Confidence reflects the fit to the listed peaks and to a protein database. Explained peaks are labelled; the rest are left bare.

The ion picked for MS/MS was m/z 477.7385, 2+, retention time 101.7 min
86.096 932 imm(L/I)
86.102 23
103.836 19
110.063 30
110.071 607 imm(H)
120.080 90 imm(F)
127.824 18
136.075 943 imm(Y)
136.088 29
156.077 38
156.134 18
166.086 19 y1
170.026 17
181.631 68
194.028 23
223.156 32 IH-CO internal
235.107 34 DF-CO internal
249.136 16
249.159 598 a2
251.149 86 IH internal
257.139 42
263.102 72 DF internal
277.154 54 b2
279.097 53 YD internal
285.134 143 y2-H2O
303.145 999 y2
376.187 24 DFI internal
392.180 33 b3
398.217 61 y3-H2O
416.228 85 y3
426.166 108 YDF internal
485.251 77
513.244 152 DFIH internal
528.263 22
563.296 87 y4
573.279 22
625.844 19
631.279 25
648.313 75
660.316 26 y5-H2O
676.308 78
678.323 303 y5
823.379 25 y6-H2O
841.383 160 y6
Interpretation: LYDFIHF (prob. 0.99)
Mass error: -2.4 ppm | Bond coverage: 6 of 6 | Stretches of unproven order: none

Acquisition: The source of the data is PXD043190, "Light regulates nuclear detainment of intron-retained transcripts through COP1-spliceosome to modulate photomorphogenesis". The material is from Arabidopsis thaliana. The sample: genotype: DCS2 overexpression (YFP tag); treatment: immunoprecipitation bait DCS2 (YFP tag). Digestion was done with trypsin. Run on Orbitrap Fusion, fragmented with HCD.